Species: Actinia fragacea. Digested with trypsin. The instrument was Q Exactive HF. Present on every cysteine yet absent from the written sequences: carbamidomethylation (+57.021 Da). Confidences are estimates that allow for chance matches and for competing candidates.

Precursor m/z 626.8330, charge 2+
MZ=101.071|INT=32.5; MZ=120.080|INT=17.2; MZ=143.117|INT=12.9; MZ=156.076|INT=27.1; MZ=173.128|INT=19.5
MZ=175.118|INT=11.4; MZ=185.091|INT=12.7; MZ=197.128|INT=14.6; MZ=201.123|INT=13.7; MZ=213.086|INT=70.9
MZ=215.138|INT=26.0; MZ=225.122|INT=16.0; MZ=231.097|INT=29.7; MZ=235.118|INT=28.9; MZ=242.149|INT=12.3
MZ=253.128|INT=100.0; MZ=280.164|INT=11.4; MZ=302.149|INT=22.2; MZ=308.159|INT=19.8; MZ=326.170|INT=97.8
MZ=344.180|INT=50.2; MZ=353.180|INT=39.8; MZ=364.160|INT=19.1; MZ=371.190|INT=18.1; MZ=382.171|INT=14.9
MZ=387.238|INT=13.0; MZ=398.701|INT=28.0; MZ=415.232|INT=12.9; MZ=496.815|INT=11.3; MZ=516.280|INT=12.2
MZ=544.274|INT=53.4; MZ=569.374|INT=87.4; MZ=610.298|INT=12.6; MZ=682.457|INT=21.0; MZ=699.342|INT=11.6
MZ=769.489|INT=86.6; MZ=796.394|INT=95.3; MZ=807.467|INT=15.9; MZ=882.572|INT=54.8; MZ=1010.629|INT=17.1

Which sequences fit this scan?
ETLLPGFIEPH (prob. 0.99)

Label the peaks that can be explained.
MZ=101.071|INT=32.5 unknown; MZ=120.080|INT=17.2 imm. F; MZ=143.117|INT=12.9 unknown; MZ=156.076|INT=27.1 y1; MZ=173.128|INT=19.5 unknown
MZ=175.118|INT=11.4 unknown; MZ=185.091|INT=12.7 unknown; MZ=197.128|INT=14.6 TL-H2O internal; MZ=201.123|INT=13.7 unknown; MZ=213.086|INT=70.9 b2-H2O
MZ=215.138|INT=26.0 TL internal; MZ=225.122|INT=16.0 unknown; MZ=231.097|INT=29.7 b2; MZ=235.118|INT=28.9 y2-H2O; MZ=242.149|INT=12.3 unknown
MZ=253.128|INT=100.0 y2; MZ=280.164|INT=11.4 unknown; MZ=302.149|INT=22.2 PGF internal; MZ=308.159|INT=19.8 unknown; MZ=326.170|INT=97.8 b3-H2O
MZ=344.180|INT=50.2 b3; MZ=353.180|INT=39.8 unknown; MZ=364.160|INT=19.1 y3-H2O; MZ=371.190|INT=18.1 unknown; MZ=382.171|INT=14.9 y3
MZ=387.238|INT=13.0 unknown; MZ=398.701|INT=28.0 y7++; MZ=415.232|INT=12.9 LPGF internal; MZ=496.815|INT=11.3 unknown; MZ=516.280|INT=12.2 unknown
MZ=544.274|INT=53.4 PGFIE internal; MZ=569.374|INT=87.4 unknown; MZ=610.298|INT=12.6 unknown; MZ=682.457|INT=21.0 unknown; MZ=699.342|INT=11.6 y6
MZ=769.489|INT=86.6 unknown; MZ=796.394|INT=95.3 y7; MZ=807.467|INT=15.9 unknown; MZ=882.572|INT=54.8 unknown; MZ=1010.629|INT=17.1 unknown